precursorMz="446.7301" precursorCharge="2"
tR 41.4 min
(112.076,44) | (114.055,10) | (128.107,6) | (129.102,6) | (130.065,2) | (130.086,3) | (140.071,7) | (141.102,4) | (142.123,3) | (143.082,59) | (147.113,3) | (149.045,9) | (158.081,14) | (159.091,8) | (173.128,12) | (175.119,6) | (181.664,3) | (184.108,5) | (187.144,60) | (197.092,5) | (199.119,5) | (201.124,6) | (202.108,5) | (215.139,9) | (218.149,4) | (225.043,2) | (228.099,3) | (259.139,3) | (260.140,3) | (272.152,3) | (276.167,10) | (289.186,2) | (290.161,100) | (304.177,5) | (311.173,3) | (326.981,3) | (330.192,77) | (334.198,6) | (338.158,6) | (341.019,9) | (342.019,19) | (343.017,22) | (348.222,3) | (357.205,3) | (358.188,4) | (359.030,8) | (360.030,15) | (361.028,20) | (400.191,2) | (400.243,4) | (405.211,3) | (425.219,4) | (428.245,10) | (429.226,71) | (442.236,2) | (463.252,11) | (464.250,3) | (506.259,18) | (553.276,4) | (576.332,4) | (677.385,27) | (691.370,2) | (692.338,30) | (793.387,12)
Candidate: VTWTETR
Estimated confidence: 0.90
Modified residues: none | Chemical formula: C39H61N11O13 | Order taken from the database: none
Labelled peaks:
imm W	159.091
a2	173.128
y1	175.119
b2	201.124
y2-NH3	259.139
y2	276.167
y5-NH3 2+	338.158
y3	405.211
y4	506.259
y5	692.338
y6	793.387

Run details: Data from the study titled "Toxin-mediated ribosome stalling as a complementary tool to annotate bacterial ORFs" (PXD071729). The sample originates from Mycobacterium tuberculosis H37Rv. Digest: trypsin. The measurements were made on Orbitrap Eclipse.